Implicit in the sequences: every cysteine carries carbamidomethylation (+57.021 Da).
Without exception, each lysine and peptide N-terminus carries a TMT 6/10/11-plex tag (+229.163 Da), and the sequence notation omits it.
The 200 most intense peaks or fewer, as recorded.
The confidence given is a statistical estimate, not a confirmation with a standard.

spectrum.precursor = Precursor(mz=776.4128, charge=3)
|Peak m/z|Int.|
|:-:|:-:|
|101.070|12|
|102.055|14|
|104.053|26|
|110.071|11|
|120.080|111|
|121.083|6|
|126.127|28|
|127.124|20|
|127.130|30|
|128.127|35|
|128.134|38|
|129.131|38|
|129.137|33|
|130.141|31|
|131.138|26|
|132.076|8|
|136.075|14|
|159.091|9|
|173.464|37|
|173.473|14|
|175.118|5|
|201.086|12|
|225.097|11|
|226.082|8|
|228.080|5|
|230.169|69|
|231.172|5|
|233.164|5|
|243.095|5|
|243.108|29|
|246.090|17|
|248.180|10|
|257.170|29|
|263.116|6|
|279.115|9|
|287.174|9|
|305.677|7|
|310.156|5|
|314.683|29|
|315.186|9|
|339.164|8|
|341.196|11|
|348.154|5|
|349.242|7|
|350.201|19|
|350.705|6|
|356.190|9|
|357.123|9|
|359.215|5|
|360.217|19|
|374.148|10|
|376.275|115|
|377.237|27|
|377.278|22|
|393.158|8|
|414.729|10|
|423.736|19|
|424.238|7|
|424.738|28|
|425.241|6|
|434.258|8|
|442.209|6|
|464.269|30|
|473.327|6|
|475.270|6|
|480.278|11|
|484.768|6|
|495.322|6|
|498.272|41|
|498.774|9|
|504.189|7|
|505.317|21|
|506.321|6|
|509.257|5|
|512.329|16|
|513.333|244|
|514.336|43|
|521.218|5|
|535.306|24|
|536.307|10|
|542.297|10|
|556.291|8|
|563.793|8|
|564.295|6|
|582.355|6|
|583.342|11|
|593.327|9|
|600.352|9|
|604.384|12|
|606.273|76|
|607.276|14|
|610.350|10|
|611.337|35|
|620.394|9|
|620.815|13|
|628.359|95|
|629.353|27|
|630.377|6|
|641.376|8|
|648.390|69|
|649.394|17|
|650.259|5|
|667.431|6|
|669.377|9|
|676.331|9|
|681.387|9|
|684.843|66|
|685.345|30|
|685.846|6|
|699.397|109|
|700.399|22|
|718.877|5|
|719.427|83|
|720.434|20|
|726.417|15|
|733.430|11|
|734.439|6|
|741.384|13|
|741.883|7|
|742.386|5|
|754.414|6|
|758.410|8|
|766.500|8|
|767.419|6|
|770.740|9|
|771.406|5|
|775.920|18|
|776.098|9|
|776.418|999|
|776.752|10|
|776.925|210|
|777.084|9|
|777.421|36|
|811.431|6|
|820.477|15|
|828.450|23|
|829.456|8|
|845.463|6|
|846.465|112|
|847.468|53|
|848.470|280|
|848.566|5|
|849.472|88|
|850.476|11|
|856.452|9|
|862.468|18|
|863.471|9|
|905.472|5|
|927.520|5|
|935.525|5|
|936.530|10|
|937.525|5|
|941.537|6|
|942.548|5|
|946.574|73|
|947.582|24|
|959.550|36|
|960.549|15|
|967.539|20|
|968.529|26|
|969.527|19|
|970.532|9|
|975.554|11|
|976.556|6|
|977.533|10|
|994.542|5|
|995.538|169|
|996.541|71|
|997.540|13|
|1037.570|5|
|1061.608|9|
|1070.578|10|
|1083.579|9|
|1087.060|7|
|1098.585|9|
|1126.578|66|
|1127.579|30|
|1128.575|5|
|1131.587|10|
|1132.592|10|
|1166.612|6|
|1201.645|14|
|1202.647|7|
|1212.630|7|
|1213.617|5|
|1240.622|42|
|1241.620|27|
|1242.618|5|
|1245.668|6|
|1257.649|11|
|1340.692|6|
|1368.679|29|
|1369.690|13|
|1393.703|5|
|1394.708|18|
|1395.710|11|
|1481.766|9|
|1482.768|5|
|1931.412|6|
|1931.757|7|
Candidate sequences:
  GFTLAEFMNQLFAN(deam)HK: 99%
PTMs: deamidation on N14; Monoisotopic mass: 2326.2186 Da; Precursor error: -0.9 ppm; Matched intensity: 53%; Bonds covered: 14 of 15; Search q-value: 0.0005; Protein match: 2-oxoisovalerate dehydrogenase subunit alpha (CTHT_0043530, G0S8V2); Position in protein: 173-188; Taxon: Chaetomium thermophilum; Observed mass: 2326.217 Da; Residues the ladder does not order: G1-F2
Peak identities: 848.470 (b6) | 513.333 (y2) | 995.538 (b7) | 376.275 (y1) | 846.465 (y5) | 120.080 (Imm-F) | 699.397 (y4) | 628.359 (y3) | 849.472 (b6 iso1) | 719.427 (b5) | 996.541 (b7 iso1) | 230.169 (tag ion) | 648.390 (b4) | 1126.578 (b8) | 847.468 (y5 iso1) | 514.336 (y2 iso1) | 1240.622 (b9) | 128.134 (reporter ion) | 129.131 (reporter ion) | 959.550 (y6) | 128.127 (reporter ion) | 611.337 (y3-NH3) | 129.137 (reporter ion) | 130.141 (reporter ion) | 1127.579 (b8 iso1) | 127.130 (reporter ion) | 314.683 (y3^2) | 1368.679 (b10) | 243.108 (internal-NQ) | 257.170 (y2^2) | 126.127 (reporter ion) | 1241.620 (b9 iso1) | 104.053 (Imm-M) | 131.138 (reporter ion) | 535.306 (b3) | 377.278 (y1 iso1) | 700.399 (y4 iso1) | 127.124 (reporter ion) | 720.434 (b5 iso1) | 967.539 (a7) | 350.201 (y4^2) | 423.736 (y5^2) | 246.090 (internal-MN) | 649.394 (b4 iso1) | 820.477 (a6) | 960.549 (y6 iso1) | 102.055 (Imm-E) | 1201.645 (y8) | 1369.690 (b10 iso1) | 997.540 (b7 iso2) | 101.070 (Imm-Q) | 201.086 (internal-AE) | 480.278 (y6^2) | 850.476 (b6 iso2) | 110.071 (Imm-H) | 610.350 (y3-H2O) | 977.533 (b7-H2O) | 374.148 (internal-MNQ) | 536.307 (b3 iso1) | 1070.578 (y7-NH3) | 770.740 (p-NH3^3) | 279.115 (internal-FM) | 681.387 (y4-H2O) | 356.190 (internal-NQL) | 1098.585 (a8) | 1481.766 (b11) | 315.186 (y3^2 iso1) | 620.394 (a4) | 393.158 (internal-FMN) | 434.258 (b2) | 424.238 (y5^2 iso1) | 1202.647 (y8 iso1) | 1212.630 (a9) | 121.083 (Imm-F iso1) | 630.377 (b4-H2O) | 1340.692 (a10) | 495.322 (y2-H2O) | 350.705 (y4^2 iso1) | 348.154 (internal-AEF) | 1242.618 (b9 iso2) | 231.172 (tag ion iso1) | 1482.768 (b11 iso1) | 521.218 (internal-FMNQ) | 1128.575 (b8 iso2)

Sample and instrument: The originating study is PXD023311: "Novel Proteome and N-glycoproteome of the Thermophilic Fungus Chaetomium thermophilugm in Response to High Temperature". The sample under study is from Thermochaetoides thermophila. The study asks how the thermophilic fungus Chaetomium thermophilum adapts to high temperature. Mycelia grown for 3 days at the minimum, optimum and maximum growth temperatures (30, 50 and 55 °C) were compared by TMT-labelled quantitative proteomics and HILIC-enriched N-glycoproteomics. Sample conditions: strain: CGMCC 3.17990; material: mycelium; medium: CCM medium; time: 3 days growth; temperature: 30, 50 and 55 °C mixed in one TMT set; fraction: 6. Enzyme: trypsin. Data were collected with HCD fragmentation on Q Exactive Plus.